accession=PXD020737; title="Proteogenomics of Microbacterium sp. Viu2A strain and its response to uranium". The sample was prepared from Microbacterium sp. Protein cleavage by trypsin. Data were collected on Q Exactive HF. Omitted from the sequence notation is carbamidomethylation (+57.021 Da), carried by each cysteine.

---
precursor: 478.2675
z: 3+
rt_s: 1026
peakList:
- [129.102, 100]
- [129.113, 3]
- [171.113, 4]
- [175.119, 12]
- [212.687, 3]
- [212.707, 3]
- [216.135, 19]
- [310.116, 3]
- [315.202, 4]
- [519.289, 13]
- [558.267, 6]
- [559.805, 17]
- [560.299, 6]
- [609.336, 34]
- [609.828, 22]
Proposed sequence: SKVNDRTITTAAR (90%)
Modified residues: none
Formula: C58H105N21O21
Monoisotopic mass: 1431.7794 Da
Explained intensity: 41%
Backbone bonds with an ion: 4 of 12
Precursor neutral mass: 1431.781 Da
Order not fixed by the main ion series: S1-K2, N4-I8, T9-A12
Peak annotations: y1 (175.119); y5 (519.289); y10^2+ (559.805); y11^2+ (609.336); b2 (216.135); b3 (315.202); Imm-R (129.113)